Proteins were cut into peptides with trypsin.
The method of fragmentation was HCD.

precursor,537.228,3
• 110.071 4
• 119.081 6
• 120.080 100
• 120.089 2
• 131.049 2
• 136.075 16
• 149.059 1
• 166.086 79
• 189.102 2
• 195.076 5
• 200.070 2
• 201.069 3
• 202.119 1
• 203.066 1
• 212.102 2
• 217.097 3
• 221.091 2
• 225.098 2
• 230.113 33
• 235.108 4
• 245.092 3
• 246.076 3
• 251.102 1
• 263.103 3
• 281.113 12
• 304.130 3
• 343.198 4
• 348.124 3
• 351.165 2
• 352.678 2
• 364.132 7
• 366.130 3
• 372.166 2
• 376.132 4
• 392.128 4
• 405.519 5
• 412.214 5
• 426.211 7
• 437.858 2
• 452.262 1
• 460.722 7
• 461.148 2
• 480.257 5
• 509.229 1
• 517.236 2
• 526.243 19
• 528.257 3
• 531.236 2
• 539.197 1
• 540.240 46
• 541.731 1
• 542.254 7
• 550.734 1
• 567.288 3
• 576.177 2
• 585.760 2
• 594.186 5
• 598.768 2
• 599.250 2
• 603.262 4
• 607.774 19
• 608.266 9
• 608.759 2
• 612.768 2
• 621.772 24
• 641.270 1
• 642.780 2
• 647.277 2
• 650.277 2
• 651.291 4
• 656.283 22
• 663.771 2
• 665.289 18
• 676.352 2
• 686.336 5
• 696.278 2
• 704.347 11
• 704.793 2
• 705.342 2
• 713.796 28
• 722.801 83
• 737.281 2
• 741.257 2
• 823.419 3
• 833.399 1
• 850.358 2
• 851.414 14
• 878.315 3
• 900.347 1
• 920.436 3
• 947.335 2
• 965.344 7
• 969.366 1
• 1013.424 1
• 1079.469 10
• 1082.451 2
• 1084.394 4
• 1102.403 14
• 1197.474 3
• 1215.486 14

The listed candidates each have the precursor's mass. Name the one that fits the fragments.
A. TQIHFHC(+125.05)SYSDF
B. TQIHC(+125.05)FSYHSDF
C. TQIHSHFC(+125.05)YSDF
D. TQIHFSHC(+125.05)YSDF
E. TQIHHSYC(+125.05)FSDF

C.

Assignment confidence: 0.99
Peak assignments: 110.07 -> imm(H), 120.08 -> imm(F), 136.08 -> imm(Y), 166.09 -> y1, 202.12 -> a2, 203.07 -> int. SD, 212.10 -> b2-H2O, 225.10 -> int. HS, 230.11 -> b2, 251.10 -> int. YS, 263.10 -> y2-H2O, 281.11 -> y2, 343.20 -> b3, 352.68 -> b6^2, 364.13 -> int. C(+125.05)Y-CO, 366.13 -> int. YSD, 372.17 -> int. SHF, 376.13 -> int. FC(+125.05), 392.13 -> int. C(+125.05)Y, 426.21 -> b7^2, 452.26 -> a4, 480.26 -> b4, 509.23 -> int. HSHF, 539.20 -> int. FC(+125.05)Y, 540.24 -> b8^2, 567.29 -> b5, 594.19 -> int. C(+125.05)YSD, 612.77 -> b9-H2O^2, 621.77 -> b9^2, 656.28 -> b10-H2O^2, 665.29 -> b10^2, 676.35 -> a6, 686.34 -> b6-H2O, 704.35 -> b6, 713.80 -> b11-H2O^2, 722.80 -> b11^2, 741.26 -> y5-H2O, 823.42 -> a7, 833.40 -> b7-H2O, 851.41 -> b7, 1079.47 -> b8